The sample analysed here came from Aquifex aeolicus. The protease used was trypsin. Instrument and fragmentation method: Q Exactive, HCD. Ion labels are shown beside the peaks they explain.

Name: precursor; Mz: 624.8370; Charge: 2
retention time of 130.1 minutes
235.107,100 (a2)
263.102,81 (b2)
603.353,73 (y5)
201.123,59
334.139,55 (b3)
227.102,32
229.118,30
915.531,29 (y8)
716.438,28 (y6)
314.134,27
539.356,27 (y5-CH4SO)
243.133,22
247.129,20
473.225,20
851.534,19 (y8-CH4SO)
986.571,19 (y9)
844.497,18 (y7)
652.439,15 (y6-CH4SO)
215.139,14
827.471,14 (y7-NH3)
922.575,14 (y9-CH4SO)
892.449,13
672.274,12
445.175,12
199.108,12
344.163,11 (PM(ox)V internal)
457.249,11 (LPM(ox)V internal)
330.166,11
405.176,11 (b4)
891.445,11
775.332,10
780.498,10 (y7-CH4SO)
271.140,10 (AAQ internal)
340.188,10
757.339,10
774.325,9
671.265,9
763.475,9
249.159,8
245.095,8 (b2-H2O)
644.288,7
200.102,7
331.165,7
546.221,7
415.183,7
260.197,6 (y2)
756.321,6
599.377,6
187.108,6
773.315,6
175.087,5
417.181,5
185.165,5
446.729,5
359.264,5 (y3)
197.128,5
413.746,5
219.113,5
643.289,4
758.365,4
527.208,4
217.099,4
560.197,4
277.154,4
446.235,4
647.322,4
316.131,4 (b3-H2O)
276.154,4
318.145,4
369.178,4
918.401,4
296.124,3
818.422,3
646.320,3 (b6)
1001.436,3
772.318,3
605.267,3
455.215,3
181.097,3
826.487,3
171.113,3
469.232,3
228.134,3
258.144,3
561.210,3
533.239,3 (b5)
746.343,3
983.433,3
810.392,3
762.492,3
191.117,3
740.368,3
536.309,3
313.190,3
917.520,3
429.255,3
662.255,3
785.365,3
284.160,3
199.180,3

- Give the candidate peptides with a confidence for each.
    DFAAQLPM(ox)VLK, very high

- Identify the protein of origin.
  DUF2267 domain-containing protein (aq_888, O67038), residues 55 to 65.

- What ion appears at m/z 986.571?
  The ion observed at m/z 986.571 is y9. It represents the last 9 residues (AAQLPMVLK), charge 1+.

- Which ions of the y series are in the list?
  y2, y3, y5, y6, y7, y8 and y9.

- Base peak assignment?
  What appears at m/z 235.107 is a2, namely the first 2 residues (DF), charge 1+, minus CO.